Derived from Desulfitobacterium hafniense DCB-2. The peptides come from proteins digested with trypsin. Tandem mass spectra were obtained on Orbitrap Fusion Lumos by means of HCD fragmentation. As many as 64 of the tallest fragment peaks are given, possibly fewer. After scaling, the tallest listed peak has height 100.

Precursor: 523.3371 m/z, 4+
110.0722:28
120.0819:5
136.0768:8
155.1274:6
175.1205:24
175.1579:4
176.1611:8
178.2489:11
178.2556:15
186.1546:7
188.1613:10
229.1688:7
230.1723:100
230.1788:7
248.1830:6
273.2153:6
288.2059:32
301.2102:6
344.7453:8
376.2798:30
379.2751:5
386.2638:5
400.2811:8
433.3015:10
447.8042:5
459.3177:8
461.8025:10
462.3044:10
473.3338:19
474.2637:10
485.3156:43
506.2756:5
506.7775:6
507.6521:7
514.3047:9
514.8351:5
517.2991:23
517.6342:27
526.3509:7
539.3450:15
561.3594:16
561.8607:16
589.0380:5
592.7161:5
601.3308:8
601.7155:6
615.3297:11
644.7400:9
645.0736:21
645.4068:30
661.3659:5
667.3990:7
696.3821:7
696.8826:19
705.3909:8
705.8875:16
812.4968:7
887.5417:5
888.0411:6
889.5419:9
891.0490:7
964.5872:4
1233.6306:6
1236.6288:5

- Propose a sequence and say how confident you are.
  1) (tmt)-AVK(tmt)PDHLK(tmt)PELR, probability 99%

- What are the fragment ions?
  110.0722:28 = imm. H
120.0819:5 = ?
136.0768:8 = ?
155.1274:6 = ?
175.1205:24 = y(1)
175.1579:4 = ?
176.1611:8 = ?
178.2489:11 = ?
178.2556:15 = ?
186.1546:7 = ?
188.1613:10 = ?
229.1688:7 = ?
230.1723:100 = intact tag
230.1788:7 = ?
248.1830:6 = ?
273.2153:6 = a(1)
288.2059:32 = y(2)
301.2102:6 = b(1)
344.7453:8 = ?
376.2798:30 = ?
379.2751:5 = b(3)++
386.2638:5 = ?
400.2811:8 = b(2)
433.3015:10 = ?
447.8042:5 = ?
459.3177:8 = ?
461.8025:10 = ?
462.3044:10 = ?
473.3338:19 = ?
474.2637:10 = ?
485.3156:43 = b(5)++
506.2756:5 = ?
506.7775:6 = ?
507.6521:7 = ?
514.3047:9 = y(4)
514.8351:5 = ?
517.2991:23 = ?
517.6342:27 = ?
526.3509:7 = b(8)+++
539.3450:15 = ?
561.3594:16 = y(7)++
561.8607:16 = y(7)++ isotope
589.0380:5 = ?
592.7161:5 = ?
601.3308:8 = ?
601.7155:6 = b(10)+++
615.3297:11 = ?
644.7400:9 = ?
645.0736:21 = ?
645.4068:30 = ?
661.3659:5 = ?
667.3990:7 = y(9)++
696.3821:7 = ?
696.8826:19 = ?
705.3909:8 = ?
705.8875:16 = ?
812.4968:7 = ?
887.5417:5 = ?
888.0411:6 = ?
889.5419:9 = ?
891.0490:7 = ?
964.5872:4 = ?
1233.6306:6 = ?
1236.6288:5 = ?

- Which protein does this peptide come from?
  Dihydroxy-acid dehydratase (ilvD, B8FU95), residues 527 to 538.

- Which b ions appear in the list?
  b1, b2, b3, b5, b8 and b10.

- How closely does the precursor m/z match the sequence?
  The expected m/z is 523.3318, making the error +10.2 ppm.